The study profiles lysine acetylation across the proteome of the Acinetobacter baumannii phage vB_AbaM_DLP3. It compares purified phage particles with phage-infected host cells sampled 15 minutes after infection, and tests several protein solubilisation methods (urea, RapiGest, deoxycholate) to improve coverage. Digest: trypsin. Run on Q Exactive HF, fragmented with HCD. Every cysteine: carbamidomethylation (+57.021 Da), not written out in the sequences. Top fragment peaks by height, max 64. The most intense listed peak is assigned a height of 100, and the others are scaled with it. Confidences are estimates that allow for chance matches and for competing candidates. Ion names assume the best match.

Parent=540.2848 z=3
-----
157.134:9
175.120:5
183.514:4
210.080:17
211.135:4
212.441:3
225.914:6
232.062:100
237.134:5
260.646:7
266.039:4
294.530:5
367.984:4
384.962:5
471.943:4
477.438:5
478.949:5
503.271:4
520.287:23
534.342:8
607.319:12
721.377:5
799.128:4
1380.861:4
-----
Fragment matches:
175.120	y1 +R
520.287	y4 +PTF
260.646	y4++
607.319	y5 +S
721.377	y6 +N
211.135	b4++
534.342	b5 +I
157.134	a2
Potential peptides:
* AIVHIYNSNSPTFR | 90%
Calculated monoisotopic mass: 1617.8263 Da
Precursor mass error: +3.8 ppm
Matched intensity: 29%
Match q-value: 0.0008
Precursor neutral mass: 1617.833 Da
Stretches of unproven order: A1-H4, Y6-S8, P11-F13